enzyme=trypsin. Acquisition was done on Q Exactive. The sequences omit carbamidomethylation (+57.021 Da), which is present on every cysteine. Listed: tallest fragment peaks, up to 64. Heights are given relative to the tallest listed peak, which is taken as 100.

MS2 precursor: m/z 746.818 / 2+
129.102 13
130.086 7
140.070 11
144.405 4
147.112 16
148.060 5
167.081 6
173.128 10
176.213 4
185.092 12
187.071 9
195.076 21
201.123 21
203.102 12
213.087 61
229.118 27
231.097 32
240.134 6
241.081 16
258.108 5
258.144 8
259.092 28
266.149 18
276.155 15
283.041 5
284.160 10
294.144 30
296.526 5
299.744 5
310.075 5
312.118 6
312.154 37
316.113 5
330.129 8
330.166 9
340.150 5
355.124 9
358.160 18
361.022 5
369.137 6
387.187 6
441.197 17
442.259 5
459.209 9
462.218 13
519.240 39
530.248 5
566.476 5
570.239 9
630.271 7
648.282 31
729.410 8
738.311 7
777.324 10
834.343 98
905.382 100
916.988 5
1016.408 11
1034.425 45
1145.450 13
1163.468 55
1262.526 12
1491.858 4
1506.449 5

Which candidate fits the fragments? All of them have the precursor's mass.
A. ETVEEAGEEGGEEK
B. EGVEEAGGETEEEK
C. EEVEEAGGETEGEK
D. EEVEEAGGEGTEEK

Which one? A, ETVEEAGEEGGEEK. Count of matched b and y ions: 14 for A, 3 for B, 5 for C and 4 for D.

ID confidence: 99%
Peak assignments: 129.102 y1-H2O; 130.086 y1-NH3; 147.112 y1; 173.128 internal TV-CO; 187.071 internal GE; 201.123 internal TV; 203.102 a2; 213.087 b2-H2O; 229.118 internal VE; 231.097 b2; 241.081 internal EE-H2O; 258.108 internal EAG; 258.144 y2-H2O; 259.092 internal EE; 276.155 y2; 312.118 internal EEA-H2O; 312.154 b3-H2O; 316.113 internal GEE; 330.129 internal EEA; 330.166 b3; 340.150 internal VEE-H2O; 358.160 internal VEE; 387.187 y3-H2O; 441.197 b4-H2O; 459.209 b4; 462.218 y4; 519.240 y5; 570.239 b5-H2O; 630.271 y6-H2O; 648.282 y6; 777.324 y7; 834.343 y8; 905.382 y9; 1016.408 y10-H2O; 1034.425 y10; 1145.450 y11-H2O; 1163.468 y11; 1262.526 y12